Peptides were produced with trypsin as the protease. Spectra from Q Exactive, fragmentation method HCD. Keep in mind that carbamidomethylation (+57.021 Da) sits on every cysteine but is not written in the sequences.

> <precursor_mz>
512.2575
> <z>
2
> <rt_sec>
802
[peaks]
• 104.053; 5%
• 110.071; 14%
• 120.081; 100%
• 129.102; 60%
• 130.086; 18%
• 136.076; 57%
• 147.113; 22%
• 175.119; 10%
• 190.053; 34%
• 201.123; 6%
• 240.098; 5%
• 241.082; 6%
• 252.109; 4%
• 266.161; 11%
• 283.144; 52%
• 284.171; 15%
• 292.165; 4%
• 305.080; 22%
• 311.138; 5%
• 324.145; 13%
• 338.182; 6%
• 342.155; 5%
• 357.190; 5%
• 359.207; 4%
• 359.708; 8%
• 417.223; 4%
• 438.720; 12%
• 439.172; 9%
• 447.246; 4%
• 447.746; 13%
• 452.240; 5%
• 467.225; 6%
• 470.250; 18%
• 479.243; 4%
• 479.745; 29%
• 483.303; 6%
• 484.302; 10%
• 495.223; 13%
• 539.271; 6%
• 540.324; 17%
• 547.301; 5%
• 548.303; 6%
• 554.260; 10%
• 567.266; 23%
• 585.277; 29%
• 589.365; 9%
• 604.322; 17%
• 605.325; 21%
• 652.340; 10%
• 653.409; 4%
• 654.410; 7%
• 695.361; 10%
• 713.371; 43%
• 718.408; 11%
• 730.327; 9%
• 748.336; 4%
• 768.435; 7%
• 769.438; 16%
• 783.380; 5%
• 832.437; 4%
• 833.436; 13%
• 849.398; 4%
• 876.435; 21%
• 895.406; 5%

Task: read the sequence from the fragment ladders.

Neutral precursor mass: 1022.500 Da, from m/z 512.2575 at charge 2+.

Here is the y series, read from the C-terminus and starting from water plus a proton (19.018):
y1 147.113: +128.095 = K
y2 284.171: +137.058 = H
y3 470.250: +186.079 = W
y4 585.277: +115.027 = D
y5 713.371: +128.094 = K
y6 876.435: +163.064 = Y
End of the y ladder to MH+: 147.07 = F

b fragments, read from the N-terminus, starting with one proton (1.007):
b2 311.138: +310.131 = tentatively F + Y, order unknown
b4 554.260: +243.122 = tentatively D + K, or R + S, order unknown
Beyond the last b ion, up to the whole peptide (MH+, less water): 451.24 = an unresolved gap

The matched peptide reads FYKDWHK and has a calculated mass of 1022.497 Da.

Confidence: 99%
Fragment ions: 120.081 [F immonium]; 129.102 [y1-H2O]; 136.076 [Y immonium]; 283.144 [a2]; 713.371 [y5]; 585.277 [y4]; 567.266 [y4-H2O]; 147.113 [y1]; 876.435 [y6]; 130.086 [y1-NH3]; 470.250 [y3]; 284.171 [y2]; 110.071 [H immonium]; 324.145 [internal-WH]; 438.720 [y6++]; 266.161 [y2-H2O]; 695.361 [y5-H2O]; 554.260 [b4]; 439.172 [internal-DWH]; 311.138 [b2]; 357.190 [y5++]; 452.240 [y3-H2O]; 292.165 [internal-YK]